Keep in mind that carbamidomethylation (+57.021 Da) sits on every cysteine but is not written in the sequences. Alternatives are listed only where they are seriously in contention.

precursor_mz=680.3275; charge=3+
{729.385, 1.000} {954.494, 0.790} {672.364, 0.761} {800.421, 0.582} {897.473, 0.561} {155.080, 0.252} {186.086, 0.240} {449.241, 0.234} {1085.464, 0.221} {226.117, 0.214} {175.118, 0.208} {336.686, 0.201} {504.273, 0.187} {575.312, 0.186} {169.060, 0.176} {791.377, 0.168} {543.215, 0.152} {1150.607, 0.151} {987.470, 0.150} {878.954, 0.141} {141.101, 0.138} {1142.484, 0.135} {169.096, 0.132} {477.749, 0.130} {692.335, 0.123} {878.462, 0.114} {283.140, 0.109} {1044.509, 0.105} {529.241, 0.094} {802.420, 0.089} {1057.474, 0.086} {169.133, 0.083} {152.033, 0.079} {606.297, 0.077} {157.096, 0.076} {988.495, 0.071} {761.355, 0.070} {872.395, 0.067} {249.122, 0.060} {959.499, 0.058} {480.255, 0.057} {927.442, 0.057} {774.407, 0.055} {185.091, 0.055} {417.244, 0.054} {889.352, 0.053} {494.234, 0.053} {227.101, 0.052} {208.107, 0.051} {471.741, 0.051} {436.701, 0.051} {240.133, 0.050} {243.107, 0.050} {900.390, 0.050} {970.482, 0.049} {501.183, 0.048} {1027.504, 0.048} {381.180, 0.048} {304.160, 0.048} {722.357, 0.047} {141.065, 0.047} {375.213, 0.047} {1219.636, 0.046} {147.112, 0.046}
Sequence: GQGTLQHS[+79.9663]PVGPAGPASIER, 0.98
PTMs: phosphorylation on S8
Molecular formula: C83H136N27O31P
Calculated mass: 2037.9633 Da
Precursor mass error: -1.3 ppm
Explained intensity: 79%
Bonds covered: 14 of 19
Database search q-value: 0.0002
Precursor neutral mass: 2037.961 Da
Fragment annotation: y7+ at 729.385 | y10+ at 954.494 | y6+ at 672.364 | y8+ at 800.421 | y9+ at 897.473 | internal-GP at 155.080 | b2+ at 186.086 | y9++ at 449.241 | b10+ at 1085.464 | internal-GPA at 226.117 | y1+ at 175.118 | y6++ at 336.686 | y4+ at 504.273 | y5+ at 575.312 | b2-NH3+ at 169.060 | b8-H3PO4+ at 791.377 | y12+ at 1150.607 | internal-PA-CO at 141.101 | b11+ at 1142.484 | internal-PA at 169.096 | y10++ at 477.749 | y18-H3PO4++ at 878.462 | internal-GPAG at 283.140 | b11-H3PO4+ at 1044.509 | a10+ at 1057.474 | internal-VG at 157.096 | internal-TLQH at 480.255 | y18++ at 927.442 | y3+ at 417.244 | b8+ at 889.352 | b3+ at 243.107 | internal-HS[+79.9663]PV at 501.183 | y2+ at 304.160 | b7+ at 722.357 | y13-H3PO4+ at 1219.636

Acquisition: The study covers Macaca mulatta and Rattus norvegicus. Sample conditions: material: dorsolateral prefrontal cortex; time: 15.5 years of age; age group: young; extract: heat-stable fraction, TiO2 phosphopeptide enrichment. The proteins underwent trypsin digestion. Instrument used: Q Exactive.